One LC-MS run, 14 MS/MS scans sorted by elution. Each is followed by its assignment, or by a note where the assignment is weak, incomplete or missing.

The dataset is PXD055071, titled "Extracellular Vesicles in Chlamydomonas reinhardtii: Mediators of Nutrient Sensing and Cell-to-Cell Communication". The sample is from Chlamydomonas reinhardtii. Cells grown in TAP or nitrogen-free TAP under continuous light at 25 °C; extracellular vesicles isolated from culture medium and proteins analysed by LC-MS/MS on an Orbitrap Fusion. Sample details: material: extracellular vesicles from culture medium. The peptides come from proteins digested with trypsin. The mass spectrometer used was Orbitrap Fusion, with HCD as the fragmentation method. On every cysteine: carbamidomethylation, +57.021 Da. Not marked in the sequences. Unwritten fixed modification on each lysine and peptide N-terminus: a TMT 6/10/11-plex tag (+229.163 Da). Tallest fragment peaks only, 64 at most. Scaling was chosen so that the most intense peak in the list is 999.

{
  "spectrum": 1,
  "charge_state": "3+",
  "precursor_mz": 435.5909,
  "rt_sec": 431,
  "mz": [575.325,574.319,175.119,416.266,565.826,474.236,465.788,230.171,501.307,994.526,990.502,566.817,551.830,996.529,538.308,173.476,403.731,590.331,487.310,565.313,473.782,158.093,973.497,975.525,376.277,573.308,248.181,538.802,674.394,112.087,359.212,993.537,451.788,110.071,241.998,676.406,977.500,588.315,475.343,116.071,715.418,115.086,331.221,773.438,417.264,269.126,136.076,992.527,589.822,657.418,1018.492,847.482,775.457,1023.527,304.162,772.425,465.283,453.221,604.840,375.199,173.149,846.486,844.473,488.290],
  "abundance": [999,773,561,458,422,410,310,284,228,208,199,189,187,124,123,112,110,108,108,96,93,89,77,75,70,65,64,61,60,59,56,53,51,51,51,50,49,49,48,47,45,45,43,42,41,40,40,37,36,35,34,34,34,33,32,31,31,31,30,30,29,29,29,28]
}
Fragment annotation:
m/z 175.119: y1
m/z 416.266: y5++
m/z 565.826: b6++
m/z 474.236: b2
m/z 465.788: b4++
m/z 230.171: whole tag
m/z 501.307: b5++
m/z 473.782: y6++
m/z 158.093: y1-NH3
m/z 573.308: b3
m/z 112.087: imm R-NH3
m/z 359.212: b1
m/z 331.221: a1
m/z 657.418: internal VKAE
m/z 304.162: y2
m/z 375.199: y3
Candidate sequences:
* EDVKAER, probability 90%
Backbone bonds with an ion: 6 of 6 | Protein match: ABC transporter domain-containing protein (CHLRE_14g618400v5, A0A2K3CXR7) | Residues: 691-697

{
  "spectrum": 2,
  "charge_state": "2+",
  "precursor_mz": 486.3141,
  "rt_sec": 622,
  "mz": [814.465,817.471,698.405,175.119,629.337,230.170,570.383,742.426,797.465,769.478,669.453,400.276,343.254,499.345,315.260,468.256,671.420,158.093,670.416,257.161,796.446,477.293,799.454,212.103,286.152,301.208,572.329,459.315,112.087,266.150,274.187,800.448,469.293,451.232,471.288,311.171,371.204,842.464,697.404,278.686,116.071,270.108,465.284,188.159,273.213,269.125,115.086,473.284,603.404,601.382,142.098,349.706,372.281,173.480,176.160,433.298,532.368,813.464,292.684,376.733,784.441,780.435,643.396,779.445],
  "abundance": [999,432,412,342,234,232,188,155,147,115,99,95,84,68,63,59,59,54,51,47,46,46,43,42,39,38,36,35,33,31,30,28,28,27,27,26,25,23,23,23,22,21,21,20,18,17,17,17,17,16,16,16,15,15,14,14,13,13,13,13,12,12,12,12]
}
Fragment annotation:
m/z 175.119: y1
m/z 230.170: whole tag
m/z 570.383: b4
m/z 669.453: b5
m/z 400.276: b2
m/z 499.345: b3
m/z 671.420: y6
m/z 158.093: y1-NH3
m/z 286.152: y2-NH3
m/z 301.208: b1
m/z 112.087: imm R-NH3
m/z 273.213: a1
m/z 473.284: y4
m/z 372.281: a2
Candidate sequences:
* AVVAVQR, probability 75%

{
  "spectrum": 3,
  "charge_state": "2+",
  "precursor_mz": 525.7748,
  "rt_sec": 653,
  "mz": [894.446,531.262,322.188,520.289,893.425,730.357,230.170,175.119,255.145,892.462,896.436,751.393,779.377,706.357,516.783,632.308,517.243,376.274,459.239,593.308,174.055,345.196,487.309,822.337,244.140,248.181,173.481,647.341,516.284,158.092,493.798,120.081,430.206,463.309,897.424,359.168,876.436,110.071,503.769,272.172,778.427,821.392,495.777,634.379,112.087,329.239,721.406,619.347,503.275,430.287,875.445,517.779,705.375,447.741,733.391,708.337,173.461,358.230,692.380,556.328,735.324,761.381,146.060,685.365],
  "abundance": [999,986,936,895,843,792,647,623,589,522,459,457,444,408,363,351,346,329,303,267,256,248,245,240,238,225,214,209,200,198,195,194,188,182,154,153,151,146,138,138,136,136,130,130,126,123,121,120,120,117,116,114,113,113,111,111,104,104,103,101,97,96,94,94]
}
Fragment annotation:
m/z 531.262: b3
m/z 520.289: y4
m/z 230.170: whole tag
m/z 175.119: y1
m/z 255.145: y2-NH3
m/z 779.377: b5
m/z 706.357: y6
m/z 632.308: b4
m/z 345.196: b1
m/z 158.092: y1-NH3
m/z 120.081: imm F
m/z 876.436: b6
m/z 272.172: y2
m/z 112.087: imm R-NH3
Candidate sequences:
* DADTFPR, probability 50%

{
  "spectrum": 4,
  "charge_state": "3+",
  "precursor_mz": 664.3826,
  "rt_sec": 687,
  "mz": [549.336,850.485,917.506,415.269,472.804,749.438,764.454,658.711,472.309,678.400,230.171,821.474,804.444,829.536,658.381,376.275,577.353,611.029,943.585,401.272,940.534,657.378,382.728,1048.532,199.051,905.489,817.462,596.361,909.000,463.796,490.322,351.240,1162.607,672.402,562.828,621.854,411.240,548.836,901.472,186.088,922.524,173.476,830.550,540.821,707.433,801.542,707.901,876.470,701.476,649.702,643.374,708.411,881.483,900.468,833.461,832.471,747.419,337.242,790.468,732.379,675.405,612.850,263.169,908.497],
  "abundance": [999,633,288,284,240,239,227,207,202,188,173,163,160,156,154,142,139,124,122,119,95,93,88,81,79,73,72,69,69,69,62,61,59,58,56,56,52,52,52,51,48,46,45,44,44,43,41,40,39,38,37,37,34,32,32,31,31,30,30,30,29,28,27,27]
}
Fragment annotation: no ion series assigned
Candidate sequences: none found

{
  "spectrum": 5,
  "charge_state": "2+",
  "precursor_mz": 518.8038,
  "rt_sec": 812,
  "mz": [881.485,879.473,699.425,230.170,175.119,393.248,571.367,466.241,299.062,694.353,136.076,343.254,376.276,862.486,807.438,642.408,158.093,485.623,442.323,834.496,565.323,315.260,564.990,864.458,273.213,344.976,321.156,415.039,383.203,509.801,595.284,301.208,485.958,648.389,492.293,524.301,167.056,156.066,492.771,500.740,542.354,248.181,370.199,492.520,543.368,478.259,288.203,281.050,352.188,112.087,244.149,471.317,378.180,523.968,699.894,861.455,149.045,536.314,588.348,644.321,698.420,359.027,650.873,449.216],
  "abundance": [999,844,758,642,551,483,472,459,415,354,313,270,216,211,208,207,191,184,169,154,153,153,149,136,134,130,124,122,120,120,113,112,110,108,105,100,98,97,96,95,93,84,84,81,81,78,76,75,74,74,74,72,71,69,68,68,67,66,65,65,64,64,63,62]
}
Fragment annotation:
m/z 699.425: b5
m/z 230.170: whole tag
m/z 175.119: y1
m/z 571.367: b3
m/z 466.241: y4
m/z 694.353: y6
m/z 136.076: imm Y
m/z 343.254: b1
m/z 862.486: b6
m/z 642.408: b4
m/z 158.093: y1-NH3
m/z 442.323: b2
m/z 834.496: a6
m/z 315.260: a1
m/z 321.156: y2-NH3
m/z 509.801: precursor-H2O++
m/z 595.284: y5
m/z 543.368: a3
m/z 112.087: imm R-NH3
m/z 378.180: y3-NH3
m/z 449.216: y4-NH3
Candidate sequences:
* LVEAGYR, probability 90%
Backbone bonds with an ion: 6 of 6 | Protein match: O-fucosyltransferase family protein (CHLRE_02g119450v5, A0A2K3E3J2) | Residues: 421-427

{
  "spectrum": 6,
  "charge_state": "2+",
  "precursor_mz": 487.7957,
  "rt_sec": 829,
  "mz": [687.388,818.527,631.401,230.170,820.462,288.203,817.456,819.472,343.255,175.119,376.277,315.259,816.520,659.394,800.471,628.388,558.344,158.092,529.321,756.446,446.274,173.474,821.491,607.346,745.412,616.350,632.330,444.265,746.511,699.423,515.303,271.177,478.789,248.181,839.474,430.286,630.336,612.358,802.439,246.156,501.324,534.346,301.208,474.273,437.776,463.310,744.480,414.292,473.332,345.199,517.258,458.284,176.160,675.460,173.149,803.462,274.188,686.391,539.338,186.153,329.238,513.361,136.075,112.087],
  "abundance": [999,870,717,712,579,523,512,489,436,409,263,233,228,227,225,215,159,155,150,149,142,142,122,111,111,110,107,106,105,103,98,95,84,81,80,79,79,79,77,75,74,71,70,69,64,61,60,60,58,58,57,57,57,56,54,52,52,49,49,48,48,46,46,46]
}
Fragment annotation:
m/z 687.388: b5
m/z 230.170: whole tag
m/z 288.203: y2
m/z 343.255: b1
m/z 175.119: y1
m/z 315.259: a1
m/z 659.394: a5
m/z 800.471: b6
m/z 558.344: b4
m/z 158.092: y1-NH3
m/z 632.330: y6
m/z 271.177: y2-NH3
m/z 478.789: precursor-H2O++
m/z 430.286: b2
m/z 501.324: b3
m/z 474.273: y4
m/z 473.332: a3
m/z 112.087: imm R-NH3
Candidate sequences:
* LSAGELR, probability 70%

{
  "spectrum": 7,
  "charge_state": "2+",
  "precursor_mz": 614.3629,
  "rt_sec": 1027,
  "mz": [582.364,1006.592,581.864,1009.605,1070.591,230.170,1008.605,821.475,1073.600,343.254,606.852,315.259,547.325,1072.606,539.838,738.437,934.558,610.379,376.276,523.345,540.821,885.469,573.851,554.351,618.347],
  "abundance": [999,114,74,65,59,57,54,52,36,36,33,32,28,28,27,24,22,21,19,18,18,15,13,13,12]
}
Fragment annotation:
m/z 582.364: precursor-CH4SO++
m/z 230.170: whole tag
m/z 821.475: y6-CH4SO
m/z 343.254: b1
m/z 315.259: a1
m/z 610.379: y3
m/z 376.276: y1
m/z 523.345: y2
m/z 885.469: y6
m/z 554.351: b4-CH4SO
m/z 618.347: b4
Candidate sequences:
* LGM[Oxidation]ASFK, probability 75%

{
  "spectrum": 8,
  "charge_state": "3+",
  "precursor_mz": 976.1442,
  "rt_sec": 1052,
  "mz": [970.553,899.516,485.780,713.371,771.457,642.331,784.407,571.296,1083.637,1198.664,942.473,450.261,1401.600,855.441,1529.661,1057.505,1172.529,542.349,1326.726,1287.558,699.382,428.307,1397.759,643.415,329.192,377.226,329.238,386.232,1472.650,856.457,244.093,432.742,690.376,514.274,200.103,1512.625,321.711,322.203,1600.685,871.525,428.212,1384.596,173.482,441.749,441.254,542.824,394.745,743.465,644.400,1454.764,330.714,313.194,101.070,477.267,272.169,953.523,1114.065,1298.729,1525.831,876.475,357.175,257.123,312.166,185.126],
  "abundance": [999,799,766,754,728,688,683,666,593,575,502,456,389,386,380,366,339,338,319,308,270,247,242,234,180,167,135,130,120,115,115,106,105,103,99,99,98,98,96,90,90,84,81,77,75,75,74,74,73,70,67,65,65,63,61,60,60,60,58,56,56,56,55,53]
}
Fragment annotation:
m/z 970.553: b7
m/z 899.516: b6
m/z 713.371: y8
m/z 771.457: b5
m/z 642.331: y7
m/z 784.407: y9
m/z 571.296: y6
m/z 1083.637: b8
m/z 1198.664: b9
m/z 942.473: y11
m/z 1401.600: y15
m/z 855.441: y10
m/z 1529.661: y17
m/z 1057.505: y12
m/z 1172.529: y13
m/z 542.349: b3
m/z 1326.726: b10
m/z 1287.558: y14
m/z 428.307: b2
m/z 1397.759: b11
m/z 329.192: y3
m/z 329.238: b1
m/z 1472.650: y16
m/z 244.093: internal DQ
m/z 514.274: y5
m/z 200.103: internal QA
m/z 1512.625: y17-NH3
m/z 1600.685: y18
m/z 871.525: a6
m/z 428.212: internal QALD
m/z 743.465: a5
m/z 101.070: imm Q
m/z 272.169: y2
m/z 953.523: b7-NH3
m/z 1298.729: a10
m/z 1525.831: b13
m/z 357.175: internal LDQ
m/z 257.123: internal QQ
m/z 312.166: y3-NH3
Candidate sequences:
* VVNTQQALDQAGANDDDSAAAAGGQGPR, probability 99%
Backbone bonds with an ion: 24 of 27 | Protein match: 1,3-beta-glucan synthase (CHLRE_13g574900v5, A0A2K3CZX6) | Residues: 1008-1035

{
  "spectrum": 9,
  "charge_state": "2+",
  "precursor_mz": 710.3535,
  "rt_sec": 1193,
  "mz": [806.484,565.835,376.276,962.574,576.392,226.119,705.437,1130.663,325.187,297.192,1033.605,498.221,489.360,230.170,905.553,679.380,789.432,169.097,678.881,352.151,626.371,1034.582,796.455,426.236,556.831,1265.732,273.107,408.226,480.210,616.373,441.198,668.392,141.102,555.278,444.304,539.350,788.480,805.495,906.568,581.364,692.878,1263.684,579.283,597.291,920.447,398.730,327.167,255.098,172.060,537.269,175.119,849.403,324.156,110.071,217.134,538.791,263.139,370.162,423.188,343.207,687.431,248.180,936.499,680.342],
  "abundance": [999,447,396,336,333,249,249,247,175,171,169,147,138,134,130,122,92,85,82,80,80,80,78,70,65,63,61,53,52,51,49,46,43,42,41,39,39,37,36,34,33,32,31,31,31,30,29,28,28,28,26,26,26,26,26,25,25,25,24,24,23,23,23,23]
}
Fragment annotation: no ion series assigned
Candidate sequences: unidentified

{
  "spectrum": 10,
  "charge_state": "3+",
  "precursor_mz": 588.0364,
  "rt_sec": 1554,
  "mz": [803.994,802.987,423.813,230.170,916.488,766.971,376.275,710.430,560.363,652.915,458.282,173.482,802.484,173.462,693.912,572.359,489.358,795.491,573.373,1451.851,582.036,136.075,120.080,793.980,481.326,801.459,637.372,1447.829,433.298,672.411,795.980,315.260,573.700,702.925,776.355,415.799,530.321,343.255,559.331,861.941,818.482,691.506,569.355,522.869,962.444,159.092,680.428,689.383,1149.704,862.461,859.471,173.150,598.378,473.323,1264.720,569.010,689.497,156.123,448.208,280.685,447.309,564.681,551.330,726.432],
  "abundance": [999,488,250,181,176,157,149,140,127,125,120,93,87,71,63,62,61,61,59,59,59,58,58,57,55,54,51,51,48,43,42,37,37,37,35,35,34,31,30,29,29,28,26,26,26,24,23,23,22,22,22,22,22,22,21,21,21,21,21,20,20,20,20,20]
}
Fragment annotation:
m/z 423.813: y3++
m/z 230.170: whole tag
m/z 916.488: b6
m/z 376.275: y1
m/z 710.430: y8++
m/z 652.915: y7++
m/z 458.282: b2
m/z 693.912: b8++
m/z 489.358: y2
m/z 582.036: precursor-H2O+++
m/z 481.326: y4++
m/z 801.459: b5
m/z 637.372: b7++
m/z 672.411: b4
m/z 315.260: a1
m/z 343.255: b1
m/z 559.331: b3
Candidate sequences:
* IDTLEDKIK, probability 99%
Backbone bonds with an ion: 8 of 8 | Protein match: Intraflagellar transport protein 74 (IFT74, Q6RCE1) | Residues: 502-510

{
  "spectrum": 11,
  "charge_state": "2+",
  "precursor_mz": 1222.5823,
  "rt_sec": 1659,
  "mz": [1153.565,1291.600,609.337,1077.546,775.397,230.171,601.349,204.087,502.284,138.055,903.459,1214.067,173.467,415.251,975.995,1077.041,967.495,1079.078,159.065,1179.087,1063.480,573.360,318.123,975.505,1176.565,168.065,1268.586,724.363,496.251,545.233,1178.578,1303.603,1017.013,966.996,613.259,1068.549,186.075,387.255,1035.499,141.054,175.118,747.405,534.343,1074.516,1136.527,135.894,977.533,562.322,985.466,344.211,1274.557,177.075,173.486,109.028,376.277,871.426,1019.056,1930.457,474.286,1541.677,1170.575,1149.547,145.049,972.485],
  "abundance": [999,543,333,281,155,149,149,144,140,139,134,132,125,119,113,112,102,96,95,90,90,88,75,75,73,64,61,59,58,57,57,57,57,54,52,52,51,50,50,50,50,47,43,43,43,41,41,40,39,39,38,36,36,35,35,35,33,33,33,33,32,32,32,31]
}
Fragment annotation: no ion series assigned
Candidate sequences: unidentified

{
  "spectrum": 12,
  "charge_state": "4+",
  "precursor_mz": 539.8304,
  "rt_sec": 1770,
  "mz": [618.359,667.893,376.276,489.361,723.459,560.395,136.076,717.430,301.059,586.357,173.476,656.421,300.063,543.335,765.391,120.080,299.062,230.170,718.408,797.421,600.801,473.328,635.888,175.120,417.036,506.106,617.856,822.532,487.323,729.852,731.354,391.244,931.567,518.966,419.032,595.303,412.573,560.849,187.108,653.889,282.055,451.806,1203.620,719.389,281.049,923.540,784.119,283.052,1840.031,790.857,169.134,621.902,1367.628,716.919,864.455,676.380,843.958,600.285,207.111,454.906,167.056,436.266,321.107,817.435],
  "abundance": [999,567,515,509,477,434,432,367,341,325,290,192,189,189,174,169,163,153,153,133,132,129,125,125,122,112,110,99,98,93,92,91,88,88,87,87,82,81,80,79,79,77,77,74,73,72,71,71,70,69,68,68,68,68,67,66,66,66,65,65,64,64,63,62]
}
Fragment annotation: no ion series assigned
Candidate sequences: none found

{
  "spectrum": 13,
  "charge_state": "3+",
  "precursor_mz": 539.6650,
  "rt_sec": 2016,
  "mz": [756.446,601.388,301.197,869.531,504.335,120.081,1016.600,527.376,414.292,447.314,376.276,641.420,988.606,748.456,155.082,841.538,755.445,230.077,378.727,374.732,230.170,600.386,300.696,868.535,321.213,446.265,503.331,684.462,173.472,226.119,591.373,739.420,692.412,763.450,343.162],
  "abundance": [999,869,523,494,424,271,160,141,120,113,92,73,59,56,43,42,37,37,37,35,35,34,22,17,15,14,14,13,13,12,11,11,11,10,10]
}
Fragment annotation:
m/z 756.446: b5
m/z 601.388: y4
m/z 301.197: y4++
m/z 869.531: b6
m/z 504.335: y3
m/z 120.081: imm F
m/z 1016.600: b7
m/z 527.376: b3
m/z 414.292: b2
m/z 447.314: y2
m/z 376.276: y1
m/z 641.420: b4
m/z 988.606: a7
m/z 748.456: y5
m/z 155.082: internal PG
m/z 841.538: a6
m/z 230.077: internal ND
m/z 374.732: y5++
m/z 230.170: whole tag
m/z 226.119: internal PGA
m/z 739.420: b5-NH3
m/z 343.162: internal IND
Candidate sequences:
* ALINDLFPGAK, probability 99%
Backbone bonds with an ion: 9 of 10

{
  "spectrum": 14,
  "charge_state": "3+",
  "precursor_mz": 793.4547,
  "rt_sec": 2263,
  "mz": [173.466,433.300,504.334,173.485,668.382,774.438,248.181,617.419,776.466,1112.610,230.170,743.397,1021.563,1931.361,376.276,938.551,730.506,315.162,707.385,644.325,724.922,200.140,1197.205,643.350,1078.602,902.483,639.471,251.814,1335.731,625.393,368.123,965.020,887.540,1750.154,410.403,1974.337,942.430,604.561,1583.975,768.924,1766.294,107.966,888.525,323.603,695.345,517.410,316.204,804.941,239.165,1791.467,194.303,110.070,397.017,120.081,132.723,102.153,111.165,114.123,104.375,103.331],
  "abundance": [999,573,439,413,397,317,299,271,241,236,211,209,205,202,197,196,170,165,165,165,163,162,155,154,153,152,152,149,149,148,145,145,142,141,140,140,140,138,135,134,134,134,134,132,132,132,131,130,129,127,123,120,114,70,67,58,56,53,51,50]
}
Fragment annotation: no ion series assigned
Candidate sequences: none found